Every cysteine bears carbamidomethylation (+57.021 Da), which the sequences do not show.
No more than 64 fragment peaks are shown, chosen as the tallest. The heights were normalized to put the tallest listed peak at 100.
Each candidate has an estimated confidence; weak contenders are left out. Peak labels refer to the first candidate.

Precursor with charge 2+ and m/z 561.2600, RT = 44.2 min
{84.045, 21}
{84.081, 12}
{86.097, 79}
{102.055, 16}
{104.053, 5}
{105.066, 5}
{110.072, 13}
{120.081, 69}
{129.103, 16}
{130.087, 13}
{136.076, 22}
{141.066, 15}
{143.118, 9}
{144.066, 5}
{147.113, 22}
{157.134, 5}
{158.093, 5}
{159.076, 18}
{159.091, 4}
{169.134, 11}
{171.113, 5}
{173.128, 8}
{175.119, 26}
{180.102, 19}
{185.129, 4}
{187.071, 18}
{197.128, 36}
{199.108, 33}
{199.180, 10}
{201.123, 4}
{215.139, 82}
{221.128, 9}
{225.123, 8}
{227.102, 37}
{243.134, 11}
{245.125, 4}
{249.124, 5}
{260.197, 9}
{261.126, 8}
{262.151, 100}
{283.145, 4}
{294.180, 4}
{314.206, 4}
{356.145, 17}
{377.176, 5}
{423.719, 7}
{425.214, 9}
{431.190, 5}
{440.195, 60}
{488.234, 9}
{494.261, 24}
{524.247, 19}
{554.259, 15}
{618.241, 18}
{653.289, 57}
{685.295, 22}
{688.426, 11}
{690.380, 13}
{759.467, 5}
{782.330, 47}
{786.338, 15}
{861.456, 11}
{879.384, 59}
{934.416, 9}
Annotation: 175.119 (y1 +R); 262.151 (y2 +S); 377.176 (y3 +D); 524.247 (y4 +F); 653.289 (y5 +E); 782.330 (y6 +E); 879.384 (y7 +P); 440.195 (y7^2+); 243.134 (b2 +EL); 158.093 (y1-NH3); 245.125 (y2-NH3); 431.190 (y7-H2O^2+); 225.123 (b2-H2O); 102.055 (a1); 215.139 (a2); 199.108 (internal-PE-CO); 227.102 (internal-PE); 356.145 (internal-PEE); 618.241 (internal-PEEFD); 84.045 (imm. E-H2O); 86.097 (imm. L/I); 120.081 (imm. F)
Rank 1: ELPEEFDSR, almost certain
Calculated mass: 1120.5037 Da
Precursor mass error: +1.6 ppm
Protein match: Cathepsin B, isoform A (CtsB, Q9VY87)
Location: 86-94
Species: Drosophila melanogaster
Measured neutral mass: 1120.505 Da
Specificity: one end was not made by the enzyme
Stretches of unproven order: E1-L2

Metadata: Sample source (organism): Drosophila melanogaster. The sample: material: flight muscle. Proteolysis: trypsin. Run on Q Exactive HF, fragmented with HCD.